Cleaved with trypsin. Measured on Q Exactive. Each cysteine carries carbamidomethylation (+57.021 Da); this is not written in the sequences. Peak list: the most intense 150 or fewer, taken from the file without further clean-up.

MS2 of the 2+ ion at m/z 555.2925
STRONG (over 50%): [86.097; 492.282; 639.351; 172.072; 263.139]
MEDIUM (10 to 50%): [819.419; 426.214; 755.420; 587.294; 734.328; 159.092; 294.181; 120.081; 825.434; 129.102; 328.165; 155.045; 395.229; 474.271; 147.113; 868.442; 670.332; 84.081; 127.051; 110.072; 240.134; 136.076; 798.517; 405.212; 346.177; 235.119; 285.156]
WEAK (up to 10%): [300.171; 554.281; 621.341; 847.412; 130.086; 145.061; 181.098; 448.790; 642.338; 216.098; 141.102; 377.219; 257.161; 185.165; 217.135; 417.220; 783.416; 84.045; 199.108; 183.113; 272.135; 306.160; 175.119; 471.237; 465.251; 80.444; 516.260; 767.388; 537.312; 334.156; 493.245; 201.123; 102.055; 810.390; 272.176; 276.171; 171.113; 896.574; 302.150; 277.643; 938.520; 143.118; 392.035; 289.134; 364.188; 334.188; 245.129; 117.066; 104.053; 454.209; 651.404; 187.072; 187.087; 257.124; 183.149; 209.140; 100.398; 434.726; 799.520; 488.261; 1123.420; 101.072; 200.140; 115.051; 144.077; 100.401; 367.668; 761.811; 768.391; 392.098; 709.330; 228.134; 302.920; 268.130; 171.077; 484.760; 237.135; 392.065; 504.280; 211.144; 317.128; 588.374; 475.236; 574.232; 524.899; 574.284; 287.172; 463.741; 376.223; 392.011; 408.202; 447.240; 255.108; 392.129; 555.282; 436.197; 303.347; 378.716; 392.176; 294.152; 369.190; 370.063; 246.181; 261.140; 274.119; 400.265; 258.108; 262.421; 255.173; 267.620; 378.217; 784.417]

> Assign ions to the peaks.
84.08 [K-NH3 immonium]; 86.10 [L/I immonium]; 120.08 [F immonium]; 129.10 [y1-H2O]; 130.09 [y1-NH3]; 144.08 [a2]; 147.11 [y1]; 155.05 [b2-NH3]; 159.09 [W immonium]; 171.11 [internal PT-CO]; 172.07 [b2]; 181.10 [internal PT-H2O]; 199.11 [internal PT]; 200.14 [internal NL-CO]; 217.14 [internal FP-CO]; 228.13 [internal NL]; 245.13 [internal FP]; 257.16 [a3]; 268.13 [b3-NH3]; 272.18 [internal LW-CO]; 276.17 [y2-H2O]; 285.16 [b3]; 294.18 [y2]; 300.17 [internal LW]; 306.16 [internal WF-CO]; 328.17 [internal FPT-H2O]; 334.16 [internal WF]; 346.18 [internal FPT]; 377.22 [y3-H2O]; 395.23 [y3]; 447.24 [internal LWF]; 454.21 [b4-NH3]; 471.24 [b4]; 474.27 [y4-H2O]; 492.28 [y4]; 493.25 [internal FPTF]; 621.34 [y5-H2O]; 639.35 [y5]; 825.43 [y6]; 938.52 [y7]

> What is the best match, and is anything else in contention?
GNLWFPTFK - 0.99

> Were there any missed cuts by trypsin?
No missed cleavages.

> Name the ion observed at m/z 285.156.
Identity of m/z 285.156: b3 - the first 3 residues (GNL), charge 1+.

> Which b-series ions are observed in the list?
b2, b3 and b4.